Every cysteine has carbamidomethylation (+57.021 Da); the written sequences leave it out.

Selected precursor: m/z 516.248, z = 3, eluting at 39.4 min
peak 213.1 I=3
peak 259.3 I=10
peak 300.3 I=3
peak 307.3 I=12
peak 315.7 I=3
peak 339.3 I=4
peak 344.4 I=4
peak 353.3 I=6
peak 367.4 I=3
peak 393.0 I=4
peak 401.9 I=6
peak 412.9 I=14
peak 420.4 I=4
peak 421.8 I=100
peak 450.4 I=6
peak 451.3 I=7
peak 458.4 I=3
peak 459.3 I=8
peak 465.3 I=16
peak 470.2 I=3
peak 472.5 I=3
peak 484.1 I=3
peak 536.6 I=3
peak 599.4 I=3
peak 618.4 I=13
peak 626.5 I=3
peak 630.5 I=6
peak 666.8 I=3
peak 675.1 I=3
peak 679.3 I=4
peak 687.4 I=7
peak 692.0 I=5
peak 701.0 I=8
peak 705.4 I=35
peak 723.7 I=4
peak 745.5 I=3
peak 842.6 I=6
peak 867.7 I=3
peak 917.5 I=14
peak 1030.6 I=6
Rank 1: YHFGLSPDLPICK
Probability: 99%
Other candidates: none
PTMs: only the fixed ones
Calculated monoisotopic mass: 1545.7650 Da
Explained intensity: 76%
Bonds covered: 7 of 12
Source protein: Complement factor H (CFH, P08603)
Fragment matches: 259.3 -> y4++, 307.3 -> y2+, 353.3 -> b6++, 401.9 -> b7++, 412.9 -> y7-H2O++, 421.8 -> y7++, 459.3 -> b8++, 465.3 -> y8++, 618.4 -> b5+, 630.5 -> y5+, 687.4 -> b6-H2O+, 701.0 -> b12++, 705.4 -> b6+, 745.5 -> y6+, 842.6 -> y7+, 917.5 -> b8+, 1030.6 -> b9+

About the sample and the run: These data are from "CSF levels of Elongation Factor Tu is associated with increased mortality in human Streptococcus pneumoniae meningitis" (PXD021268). Biological source: Homo sapiens. Sample conditions: material: cerebrospinal fluid; clinical group: pneumococcal meningitis; time: hospital admission, before antibiotics. Proteolytic enzyme: trypsin. Run on LTQ Orbitrap, fragmented with CID. Expect fragment mass errors of up to 0.5 m/z.